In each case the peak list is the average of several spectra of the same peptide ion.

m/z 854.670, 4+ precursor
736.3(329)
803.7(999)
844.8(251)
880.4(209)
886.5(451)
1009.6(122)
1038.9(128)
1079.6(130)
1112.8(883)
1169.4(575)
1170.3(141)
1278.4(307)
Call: (itraq8)-LIAFYDDNHISIDGDTEIAFTENVDQR 0.60; alternatively something else 0.40
Fragment ions:
736.3(329) [?]
803.7(999) [?]
844.8(251) [?]
880.4(209) [?]
886.5(451) [?]
1009.6(122) [b6-H2O]
1038.9(128) [b16-H2O++]
1079.6(130) [y9]
1112.8(883) [b17++]
1169.4(575) [b18++]
1170.3(141) [?]
1278.4(307) [b20++]

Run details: The sample was sourced from Arabidopsis thaliana. These are CID spectra. Fragment tolerance: 0.5 m/z.